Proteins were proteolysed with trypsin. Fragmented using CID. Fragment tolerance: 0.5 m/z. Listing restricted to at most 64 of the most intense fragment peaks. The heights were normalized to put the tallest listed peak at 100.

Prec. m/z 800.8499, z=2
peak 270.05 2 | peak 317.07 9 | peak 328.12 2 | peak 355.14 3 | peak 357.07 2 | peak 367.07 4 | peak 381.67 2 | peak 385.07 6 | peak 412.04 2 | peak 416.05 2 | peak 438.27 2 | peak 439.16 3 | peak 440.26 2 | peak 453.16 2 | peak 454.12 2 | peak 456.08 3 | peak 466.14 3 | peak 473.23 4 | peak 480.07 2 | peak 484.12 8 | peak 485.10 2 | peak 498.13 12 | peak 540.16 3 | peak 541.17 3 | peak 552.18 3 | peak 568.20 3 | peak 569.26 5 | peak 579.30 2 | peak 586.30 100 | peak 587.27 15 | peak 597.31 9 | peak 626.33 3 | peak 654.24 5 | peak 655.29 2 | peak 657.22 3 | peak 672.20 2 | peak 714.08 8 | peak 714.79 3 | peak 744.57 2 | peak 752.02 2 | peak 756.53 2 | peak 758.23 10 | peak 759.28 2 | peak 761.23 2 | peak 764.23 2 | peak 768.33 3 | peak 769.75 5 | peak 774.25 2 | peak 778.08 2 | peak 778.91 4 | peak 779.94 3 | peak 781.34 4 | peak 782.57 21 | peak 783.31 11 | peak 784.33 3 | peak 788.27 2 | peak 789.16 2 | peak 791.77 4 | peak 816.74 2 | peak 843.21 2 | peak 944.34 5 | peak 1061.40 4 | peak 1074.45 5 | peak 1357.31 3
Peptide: SYDYQSVCDPGAAPK
How sure: tentative, 50%
Alternative assignments: none of these (tentative, 50%)
Observed mass: 1599.685 Da
Explained peaks:
758.23: y8
944.34: y10
791.77: p-H2O^2+
1061.40: b9
657.22: b5
540.16: y6
1357.31: b13
843.21: b7
759.28: y8 isotope
328.12: y7^2+